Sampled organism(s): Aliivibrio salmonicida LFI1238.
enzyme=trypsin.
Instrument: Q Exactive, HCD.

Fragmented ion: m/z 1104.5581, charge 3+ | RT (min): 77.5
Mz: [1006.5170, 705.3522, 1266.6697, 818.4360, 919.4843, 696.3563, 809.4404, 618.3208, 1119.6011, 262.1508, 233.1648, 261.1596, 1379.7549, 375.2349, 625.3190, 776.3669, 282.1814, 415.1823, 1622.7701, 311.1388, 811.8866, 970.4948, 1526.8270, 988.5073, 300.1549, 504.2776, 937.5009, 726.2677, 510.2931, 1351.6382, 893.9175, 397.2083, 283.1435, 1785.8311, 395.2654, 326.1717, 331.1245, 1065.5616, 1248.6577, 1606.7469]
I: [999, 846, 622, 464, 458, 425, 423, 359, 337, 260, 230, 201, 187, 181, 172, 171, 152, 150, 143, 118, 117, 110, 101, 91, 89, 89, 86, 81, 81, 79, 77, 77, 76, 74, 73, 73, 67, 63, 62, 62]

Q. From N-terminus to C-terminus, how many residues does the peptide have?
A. Peptide length = 30 residues.

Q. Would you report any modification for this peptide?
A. None.

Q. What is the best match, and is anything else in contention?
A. GELDPLAIQQADENGAYFIFLSTISNELSR, probability 0.99

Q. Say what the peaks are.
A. int(FI-CO) = 233.16; int(FI) = 261.16; y(2) = 262.15; int(PLA) = 282.18; int(YF-CO) = 283.14; b(3) = 300.15; int(YF) = 311.14; int(LDP) = 326.17; int(SNE) = 331.12; y(3) = 375.23; int(PLAI) = 395.27; int(DPLA) = 397.21; b(4) = 415.18; y(4) = 504.28; y(5) = 618.32; b(6) = 625.32; b(7) = 696.36; y(6) = 705.35; b(8) = 809.44; y(7) = 818.44; y(8) = 919.48; b(9) = 937.50; y(9)-H2O = 988.51; y(9) = 1006.52; b(10) = 1065.56; y(10) = 1119.60; y(11)-H2O = 1248.66; y(11) = 1266.67; y(12) = 1379.75; y(13) = 1526.83; b(16) = 1622.77; b(17) = 1785.83